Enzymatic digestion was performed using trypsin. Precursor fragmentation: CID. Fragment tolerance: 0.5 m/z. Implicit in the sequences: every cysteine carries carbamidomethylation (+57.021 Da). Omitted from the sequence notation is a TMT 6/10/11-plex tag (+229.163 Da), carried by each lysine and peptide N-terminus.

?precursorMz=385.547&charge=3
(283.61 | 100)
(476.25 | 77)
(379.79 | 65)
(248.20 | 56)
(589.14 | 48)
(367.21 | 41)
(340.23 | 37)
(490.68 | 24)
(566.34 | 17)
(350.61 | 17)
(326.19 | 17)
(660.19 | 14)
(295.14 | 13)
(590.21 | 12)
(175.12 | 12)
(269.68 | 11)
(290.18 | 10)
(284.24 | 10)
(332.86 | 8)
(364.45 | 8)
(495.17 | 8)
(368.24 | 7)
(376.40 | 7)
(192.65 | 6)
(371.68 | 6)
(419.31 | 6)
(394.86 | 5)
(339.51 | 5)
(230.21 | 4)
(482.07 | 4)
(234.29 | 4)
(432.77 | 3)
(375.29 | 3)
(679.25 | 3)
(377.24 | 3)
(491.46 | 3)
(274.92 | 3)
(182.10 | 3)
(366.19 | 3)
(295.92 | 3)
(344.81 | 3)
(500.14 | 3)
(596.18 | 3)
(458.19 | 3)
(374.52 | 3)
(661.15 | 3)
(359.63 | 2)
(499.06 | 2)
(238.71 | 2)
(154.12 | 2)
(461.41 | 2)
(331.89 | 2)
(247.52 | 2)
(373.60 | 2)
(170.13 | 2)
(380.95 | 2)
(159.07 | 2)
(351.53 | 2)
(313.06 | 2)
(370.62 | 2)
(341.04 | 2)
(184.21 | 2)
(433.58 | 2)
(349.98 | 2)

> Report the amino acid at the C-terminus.
R, arginine.

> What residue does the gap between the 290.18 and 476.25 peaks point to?
Spacing 186.07 -> tryptophan (W), residue mass 186.08.

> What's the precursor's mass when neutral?
Subtract 1.00728 from the m/z and multiply the result by 3: 1153.619 Da.

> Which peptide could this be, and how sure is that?
HQALWDR (99%)

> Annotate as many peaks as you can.
ion	m/z
immonium W	159.07
y1	175.12
b2++	248.20
b3++	283.61
y2	290.18
y4++	295.14
b4++	340.23
b1	367.21
b1 13C	368.24
p-H2O+++	379.79
y6++	394.86
y3-H2O	458.19
y3	476.25
b6++	490.68
b3	566.34
y5	660.19
y5 13C	661.15

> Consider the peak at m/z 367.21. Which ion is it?
m/z 367.21: b1, the first residue (H), charge 1+.